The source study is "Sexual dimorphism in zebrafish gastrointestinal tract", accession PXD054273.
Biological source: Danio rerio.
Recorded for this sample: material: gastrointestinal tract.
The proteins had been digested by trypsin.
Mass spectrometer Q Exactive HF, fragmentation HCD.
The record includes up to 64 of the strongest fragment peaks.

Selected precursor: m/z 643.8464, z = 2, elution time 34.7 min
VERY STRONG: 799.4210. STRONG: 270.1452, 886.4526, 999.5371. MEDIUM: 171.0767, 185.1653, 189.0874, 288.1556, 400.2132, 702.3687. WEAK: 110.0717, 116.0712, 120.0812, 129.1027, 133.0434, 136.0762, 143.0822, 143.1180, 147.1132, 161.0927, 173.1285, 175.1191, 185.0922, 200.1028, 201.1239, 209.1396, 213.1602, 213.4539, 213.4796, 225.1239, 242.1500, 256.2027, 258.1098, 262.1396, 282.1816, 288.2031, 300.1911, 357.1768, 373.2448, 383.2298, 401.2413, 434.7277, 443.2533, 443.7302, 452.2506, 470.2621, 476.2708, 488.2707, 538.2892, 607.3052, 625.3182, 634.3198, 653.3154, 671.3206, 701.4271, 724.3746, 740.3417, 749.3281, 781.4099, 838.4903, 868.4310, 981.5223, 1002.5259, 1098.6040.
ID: STVLSPPETLDK - 0.99
Backbone bonds with an ion: 8 of 11; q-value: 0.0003; Precursor neutral mass: 1285.678 Da
Fragment ions:
147.11,y1
262.14,y2
476.27,y4
702.37,y6
799.42,y7
400.21,y7++
886.45,y8
443.73,y8++
999.54,y9
1098.60,y10
189.09,b2
288.16,b3
401.24,b4
488.27,b5
129.10,y1-H2O
781.41,y7-H2O
434.73,y8-H2O++
981.52,y9-H2O
171.08,b2-H2O
270.15,b3-H2O
383.23,b4-H2O
470.26,b5-H2O
161.09,a2
373.24,a4
173.13,int TV-CO
185.09,int SP
185.17,int VL-CO
201.12,int TV
213.16,int VL
282.18,int VLS-H2O
300.19,int VLS
538.29,int PPETL
653.32,int PPETLD